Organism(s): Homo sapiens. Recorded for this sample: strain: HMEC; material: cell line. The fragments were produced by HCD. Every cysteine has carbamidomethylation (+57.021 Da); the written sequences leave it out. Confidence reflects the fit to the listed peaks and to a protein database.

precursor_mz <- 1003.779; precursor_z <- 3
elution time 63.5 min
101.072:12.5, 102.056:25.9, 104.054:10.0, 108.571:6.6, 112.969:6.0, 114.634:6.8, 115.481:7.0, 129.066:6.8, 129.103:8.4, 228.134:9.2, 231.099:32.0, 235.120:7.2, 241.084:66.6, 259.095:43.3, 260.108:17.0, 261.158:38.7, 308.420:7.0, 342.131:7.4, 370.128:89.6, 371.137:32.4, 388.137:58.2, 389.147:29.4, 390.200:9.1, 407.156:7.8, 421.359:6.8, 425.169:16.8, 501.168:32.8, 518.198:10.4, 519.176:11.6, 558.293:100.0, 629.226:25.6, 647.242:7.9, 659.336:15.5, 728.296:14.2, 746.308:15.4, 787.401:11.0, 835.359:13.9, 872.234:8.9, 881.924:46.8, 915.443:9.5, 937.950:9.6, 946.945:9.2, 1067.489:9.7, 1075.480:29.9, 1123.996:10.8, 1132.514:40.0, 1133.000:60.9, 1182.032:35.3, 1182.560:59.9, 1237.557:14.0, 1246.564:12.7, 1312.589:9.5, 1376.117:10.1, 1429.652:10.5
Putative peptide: EEKMQVDQ(deam)EEPHVEEQQQQTPAENK [50%]; EEKMQ(deam)VDQEEPHVEEQQQQTPAENK [35%]
Source protein: Heat shock 70 kDa protein 4 (HSPA4, P34932)
Position in protein: 519-543
Explained peaks (best match): 261.158 [y2], 390.200 [y3], 558.293 [y5], 659.336 [y6], 787.401 [y7], 915.443 [y8], 1429.652 [y12], 881.924 [y15(2+)], 1075.480 [y18(2+)], 1133.000 [y19(2+)], 1246.564 [y21(2+)], 1376.117 [y23(2+)], 259.095 [b2], 129.103 [y1-18], 1123.996 [y19-18(2+)], 1237.557 [y21-18(2+)], 241.084 [b2-18], 102.056 [a1], 231.099 [a2], 228.134 [internal QV], 235.120 [internal PH], 260.108 [internal MQ], 370.128 [internal Q(deam)EE-18], 388.137 [internal Q(deam)EE], 101.072 [Q immonium], 104.054 [M immonium]